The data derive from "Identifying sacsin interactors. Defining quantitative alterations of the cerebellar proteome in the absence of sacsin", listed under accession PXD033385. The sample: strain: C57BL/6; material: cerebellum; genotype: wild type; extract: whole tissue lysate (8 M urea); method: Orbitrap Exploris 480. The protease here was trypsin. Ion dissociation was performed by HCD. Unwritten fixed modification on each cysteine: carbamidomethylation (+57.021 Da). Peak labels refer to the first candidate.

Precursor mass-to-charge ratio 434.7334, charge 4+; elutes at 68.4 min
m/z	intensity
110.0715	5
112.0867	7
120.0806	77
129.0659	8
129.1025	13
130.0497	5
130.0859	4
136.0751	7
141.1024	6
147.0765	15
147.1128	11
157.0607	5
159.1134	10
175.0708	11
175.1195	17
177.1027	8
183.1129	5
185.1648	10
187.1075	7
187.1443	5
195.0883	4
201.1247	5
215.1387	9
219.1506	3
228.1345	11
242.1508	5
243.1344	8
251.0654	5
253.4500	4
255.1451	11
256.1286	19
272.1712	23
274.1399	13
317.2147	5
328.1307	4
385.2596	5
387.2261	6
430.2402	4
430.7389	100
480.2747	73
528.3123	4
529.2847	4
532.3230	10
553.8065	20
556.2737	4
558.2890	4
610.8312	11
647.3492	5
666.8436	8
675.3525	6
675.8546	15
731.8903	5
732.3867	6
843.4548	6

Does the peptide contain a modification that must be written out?
The answer is no.

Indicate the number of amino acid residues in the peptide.
15 amino acid residues.

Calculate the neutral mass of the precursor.
Applying (m/z − 1.00728) × 4 yields 1734.904 Da.

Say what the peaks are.
y1 = 175.12, y2 = 272.17, y3 = 385.26, y4 = 532.32, y5 = 647.35, y7^2+ = 430.74, y8^2+ = 480.27, y9^2+ = 553.81, y10^2+ = 610.83, y11^2+ = 675.35, y12^2+ = 731.89, b2 = 175.07, b3 = 274.14, b4 = 387.23, y2-17 = 255.15, y7-17 = 843.45, y11-17^2+ = 666.84, b2-18 = 157.06, b3-18 = 256.13, a2 = 147.08, internal SV-28 = 159.11, internal SV = 187.11, internal LE-28 = 215.14, internal LE = 243.13, Imm-R-17 = 112.09, Imm-F = 120.08, y12^2+ M+1 = 732.39

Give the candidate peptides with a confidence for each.
- SSVLENFVGRDFLPR [0.99]

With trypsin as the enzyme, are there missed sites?
Uncut after R10; total 1.

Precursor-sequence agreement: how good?
Theoretical m/z 434.7336; mass error -0.5 ppm.

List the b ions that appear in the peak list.
b2, b3 and b4.

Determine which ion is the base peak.
The ion y7^2+ gives the peak at m/z 430.7389; it corresponds to the last 7 residues (GRDFLPR), charge 2+.